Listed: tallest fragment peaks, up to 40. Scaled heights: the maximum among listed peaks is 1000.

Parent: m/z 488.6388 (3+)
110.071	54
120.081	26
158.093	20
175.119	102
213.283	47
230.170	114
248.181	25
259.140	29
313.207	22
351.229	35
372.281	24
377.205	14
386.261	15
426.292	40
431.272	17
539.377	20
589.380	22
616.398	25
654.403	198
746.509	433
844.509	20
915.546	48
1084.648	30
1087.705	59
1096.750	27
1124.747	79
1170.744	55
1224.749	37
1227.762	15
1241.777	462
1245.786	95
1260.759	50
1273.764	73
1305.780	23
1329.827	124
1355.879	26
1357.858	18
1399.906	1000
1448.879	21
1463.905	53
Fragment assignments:
  175.119 y1 +R
  746.509 y4 +IK[TMT6plex]T
  431.272 y5^2 +D
  1087.705 y7 +LL
  377.205 b1 +[TMT6plex]-M[Oxidation]
  158.093 y1-NH3
  259.140 y2-NH3
  616.398 y3-NH3
  844.509 y5-NH3
  426.292 b2-CH4SO
  539.377 b3-CH4SO
  654.403 b4-CH4SO
  1124.747 b6-CH4SO
  1463.905 parent
  230.170 intact tag
Assignment: [TMT6plex]-M[Oxidation]LLDIK[TMT6plex]TR 99%
Modifications: a TMT 6/10/11-plex tag on the N-terminus, oxidation on M1 and a TMT 6/10/11-plex tag on K6
Monoisotopic mass: 1462.8947 Da
Explained intensity: 34%
Bonds covered: 4 of 7
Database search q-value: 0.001
Neutral mass: 1462.895 Da
Order taken from the database: I5-T7

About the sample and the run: The specimen is from Homo sapiens. The sample: material: esophageal biopsy; multiplexed: Barrett's esophagus, paired adjacent normal and non-Barrett's control biopsies. Proteins were cut into peptides with trypsin. Data were collected on Q Exactive HF-X. Where isotope peaks gave a fragment's charge, it was converted to its singly charged m/z.